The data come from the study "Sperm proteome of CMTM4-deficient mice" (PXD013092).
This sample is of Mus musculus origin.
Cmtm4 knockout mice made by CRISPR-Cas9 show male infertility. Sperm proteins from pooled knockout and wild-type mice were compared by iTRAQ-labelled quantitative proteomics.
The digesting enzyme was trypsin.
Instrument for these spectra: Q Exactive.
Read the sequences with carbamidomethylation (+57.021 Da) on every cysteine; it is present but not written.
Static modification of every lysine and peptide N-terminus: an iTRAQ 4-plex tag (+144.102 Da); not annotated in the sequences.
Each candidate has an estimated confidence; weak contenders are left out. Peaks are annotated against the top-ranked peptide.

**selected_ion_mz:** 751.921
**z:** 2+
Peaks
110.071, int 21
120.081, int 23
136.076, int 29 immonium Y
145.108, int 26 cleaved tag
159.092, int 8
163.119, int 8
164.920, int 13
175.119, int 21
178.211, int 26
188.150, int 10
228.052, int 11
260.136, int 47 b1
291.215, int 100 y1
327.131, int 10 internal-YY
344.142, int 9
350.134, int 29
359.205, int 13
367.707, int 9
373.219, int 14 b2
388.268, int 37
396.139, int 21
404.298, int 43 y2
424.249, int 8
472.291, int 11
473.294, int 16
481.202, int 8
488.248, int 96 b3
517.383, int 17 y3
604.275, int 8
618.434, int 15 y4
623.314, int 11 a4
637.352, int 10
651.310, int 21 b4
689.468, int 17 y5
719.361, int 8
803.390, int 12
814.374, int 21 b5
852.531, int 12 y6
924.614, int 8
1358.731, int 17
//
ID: DLDYYATLLK
Match confidence: 0.99
Modified residues: only the fixed ones; Monoisotopic mass: 1501.8272 Da; Matched intensity: 57%; Organism: Mus musculus; Neutral mass: 1501.827 Da; Residues whose order the peaks leave open: none